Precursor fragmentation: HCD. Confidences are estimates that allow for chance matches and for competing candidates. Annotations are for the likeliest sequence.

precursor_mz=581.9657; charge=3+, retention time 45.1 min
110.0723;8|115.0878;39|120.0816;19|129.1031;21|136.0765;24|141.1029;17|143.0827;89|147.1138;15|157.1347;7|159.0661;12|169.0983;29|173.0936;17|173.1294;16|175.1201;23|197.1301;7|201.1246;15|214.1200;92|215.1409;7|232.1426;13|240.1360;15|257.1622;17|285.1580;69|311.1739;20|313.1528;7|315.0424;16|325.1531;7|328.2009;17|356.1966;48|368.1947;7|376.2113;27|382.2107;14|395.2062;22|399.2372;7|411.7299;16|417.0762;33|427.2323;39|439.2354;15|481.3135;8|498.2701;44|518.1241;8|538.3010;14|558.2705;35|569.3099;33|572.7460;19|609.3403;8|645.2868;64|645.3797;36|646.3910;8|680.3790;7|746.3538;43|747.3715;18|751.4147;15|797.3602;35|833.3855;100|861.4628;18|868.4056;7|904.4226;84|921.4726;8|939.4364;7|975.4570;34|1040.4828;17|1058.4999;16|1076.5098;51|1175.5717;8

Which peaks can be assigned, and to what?
y1 +R at 175.1201, y2 +G at 232.1426, y3 +Y at 395.2062, y4 +Y at 558.2705, y6 +TS at 746.3538, y7 +S at 833.3855, y8 +A at 904.4226, y9 +A at 975.4570, y10 +T at 1076.5098, y11 +V at 1175.5717, b2 +AA at 143.0827, b3 +A at 214.1200, b4 +A at 285.1580, b5 +A at 356.1966, b6 +A at 427.2323, b7 +A at 498.2701, b8 +A at 569.3099, y10-H2O at 1058.4999, b10-H2O at 751.4147, a2 at 115.0878, a4 at 257.1622, a5 at 328.2009, a6 at 399.2372, internal TA at 173.0936, internal VT-CO at 173.1294, internal VT at 201.1246, imm. Y at 136.0765

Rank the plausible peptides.
AAAAAAAAVTAASTSYYGR [0.99]

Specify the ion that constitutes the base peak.
That peak, m/z 833.3855, is y7: the last 7 residues (STSYYGR), charge 1+.

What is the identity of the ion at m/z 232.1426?
m/z 232.1426 is labelled y2, which refers to the last 2 residues (GR), charge 1+.

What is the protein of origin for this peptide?
RNA-binding protein 4 (RBM4, Q9BWF3), residues 288 to 306.

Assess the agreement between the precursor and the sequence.
The m/z calculates to 581.9602, so the error is +9.5 ppm.